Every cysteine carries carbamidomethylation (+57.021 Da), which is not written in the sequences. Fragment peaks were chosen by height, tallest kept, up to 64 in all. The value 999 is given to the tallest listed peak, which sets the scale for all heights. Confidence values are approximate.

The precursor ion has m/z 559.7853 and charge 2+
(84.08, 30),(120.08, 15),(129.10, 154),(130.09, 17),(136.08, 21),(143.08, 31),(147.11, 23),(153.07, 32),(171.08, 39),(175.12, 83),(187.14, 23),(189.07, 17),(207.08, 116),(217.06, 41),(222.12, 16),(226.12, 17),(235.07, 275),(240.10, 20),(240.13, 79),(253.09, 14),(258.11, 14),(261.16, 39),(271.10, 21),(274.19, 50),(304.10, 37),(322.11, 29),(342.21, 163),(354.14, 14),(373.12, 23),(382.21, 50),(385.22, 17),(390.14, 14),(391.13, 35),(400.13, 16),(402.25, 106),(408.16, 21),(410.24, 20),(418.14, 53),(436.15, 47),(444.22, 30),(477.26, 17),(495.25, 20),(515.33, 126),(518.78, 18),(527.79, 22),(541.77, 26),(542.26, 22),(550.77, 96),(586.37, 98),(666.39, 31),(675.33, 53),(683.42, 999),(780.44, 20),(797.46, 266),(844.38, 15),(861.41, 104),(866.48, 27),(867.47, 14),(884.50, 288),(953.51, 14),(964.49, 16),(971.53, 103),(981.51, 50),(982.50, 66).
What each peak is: 171.08: b2-CH4SO; 175.12: y1; 207.08: a2; 217.06: b2-H2O; 235.07: b2; 258.11: b3-CH4SO; 274.19: y2; 304.10: b3-H2O; 322.11: b3; 342.21: y6^2; 385.22: y3-NH3; 402.25: y3; 408.16: a4; 410.24: PALQ internal; 418.14: b4-H2O; 436.15: b4; 477.26: y9-H2O^2; 515.33: y4; 527.79: prec-CH4SO^2; 586.37: y5; 666.39: y6-NH3; 683.42: y6; 780.44: y7-NH3; 797.46: y7; 866.48: y8-H2O; 867.47: y8-NH3; 884.50: y8; 953.51: y9-H2O; 971.53: y9
Assignment: M[Oxidation]SSNPALQVR
Confidence in the match: confident, 99%
Modified residues: oxidation on M1
Theoretical neutral mass: 1117.5550 Da
Intensity explained: 72%
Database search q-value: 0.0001
Source protein: Protein ACTIVITY OF BC1 COMPLEX KINASE 1 (KIW84_060889, A0A9D4W2N7)
Protein positions: 552-561
Neutral mass: 1117.556 Da
Order not fixed by the main ion series: none

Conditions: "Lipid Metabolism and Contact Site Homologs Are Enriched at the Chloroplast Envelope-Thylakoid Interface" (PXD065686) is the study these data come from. Sample origin: Lathyrus oleraceus. Sample details: material: chloroplast membrane fraction; extract: sucrose gradient membrane fraction, in-gel tryptic digest. Digestion protease: trypsin. The peptides were measured on Orbitrap Eclipse.